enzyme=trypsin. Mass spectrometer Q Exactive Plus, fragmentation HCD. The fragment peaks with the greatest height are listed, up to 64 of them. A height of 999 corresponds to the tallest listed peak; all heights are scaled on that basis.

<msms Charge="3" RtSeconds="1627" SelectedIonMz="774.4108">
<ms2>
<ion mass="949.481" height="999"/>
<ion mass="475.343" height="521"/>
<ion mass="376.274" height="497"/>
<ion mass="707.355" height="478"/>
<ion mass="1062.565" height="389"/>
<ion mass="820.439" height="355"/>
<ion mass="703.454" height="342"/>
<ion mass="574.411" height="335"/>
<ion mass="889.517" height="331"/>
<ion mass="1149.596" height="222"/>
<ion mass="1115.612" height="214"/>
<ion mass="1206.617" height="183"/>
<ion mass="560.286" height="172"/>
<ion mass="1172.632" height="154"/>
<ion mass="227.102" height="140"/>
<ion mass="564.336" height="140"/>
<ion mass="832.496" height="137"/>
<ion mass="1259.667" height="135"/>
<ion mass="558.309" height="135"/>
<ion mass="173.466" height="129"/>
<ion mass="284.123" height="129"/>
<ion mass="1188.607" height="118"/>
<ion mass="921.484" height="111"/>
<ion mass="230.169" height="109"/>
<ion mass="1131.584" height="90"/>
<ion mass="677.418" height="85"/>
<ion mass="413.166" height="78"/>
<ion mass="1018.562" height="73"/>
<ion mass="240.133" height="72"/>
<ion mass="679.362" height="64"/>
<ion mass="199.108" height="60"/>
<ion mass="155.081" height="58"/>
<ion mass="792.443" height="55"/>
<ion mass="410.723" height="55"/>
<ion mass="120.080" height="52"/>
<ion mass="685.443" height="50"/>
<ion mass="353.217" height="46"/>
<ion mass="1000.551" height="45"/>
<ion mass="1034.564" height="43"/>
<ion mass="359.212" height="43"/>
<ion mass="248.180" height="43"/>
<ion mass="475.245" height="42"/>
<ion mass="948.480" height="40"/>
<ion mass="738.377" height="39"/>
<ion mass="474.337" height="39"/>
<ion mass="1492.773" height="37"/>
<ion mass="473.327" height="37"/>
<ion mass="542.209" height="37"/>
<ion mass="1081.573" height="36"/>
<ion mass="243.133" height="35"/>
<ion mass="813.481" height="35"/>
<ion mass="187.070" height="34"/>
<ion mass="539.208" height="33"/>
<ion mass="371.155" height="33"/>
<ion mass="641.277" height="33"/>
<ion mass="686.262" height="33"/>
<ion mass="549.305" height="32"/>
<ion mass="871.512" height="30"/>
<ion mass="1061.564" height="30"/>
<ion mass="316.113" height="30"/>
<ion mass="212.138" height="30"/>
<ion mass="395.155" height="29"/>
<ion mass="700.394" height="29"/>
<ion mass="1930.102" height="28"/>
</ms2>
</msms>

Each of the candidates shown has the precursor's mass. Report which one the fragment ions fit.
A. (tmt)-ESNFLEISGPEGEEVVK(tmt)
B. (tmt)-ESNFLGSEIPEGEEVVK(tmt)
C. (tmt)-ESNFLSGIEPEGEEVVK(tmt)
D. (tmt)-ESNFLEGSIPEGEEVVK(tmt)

A ((tmt)-ESNFLEISGPEGEEVVK(tmt)).

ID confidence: near certain, 99%
Peak annotations:
376.274 y1
475.343 y2
574.411 y3
703.454 y4
832.496 y5
889.517 y6
1018.562 y7
1115.612 y8
558.309 y8^2
1172.632 y9
1259.667 y10
359.212 b1
560.286 b3
707.355 b4
820.439 b5
949.481 b6
1062.565 b7
1149.596 b8
1206.617 b9
685.443 y4-H2O
871.512 y6-H2O
1000.551 y7-H2O
549.305 y8-H2O^2
1131.584 b8-H2O
1188.607 b9-H2O
679.362 a4
792.443 a5
921.484 a6
1034.564 a7
155.081 int(GP)
187.070 int(EG)
199.108 int(PE-CO)
227.102 int(PE)
243.133 int(LE)
284.123 int(GPE)
316.113 int(EGE)
371.155 int(SGPE)
413.166 int(PEGE)
542.209 int(PEGEE)
641.277 int(PEGEEV)
120.080 F immonium
230.169 tag ion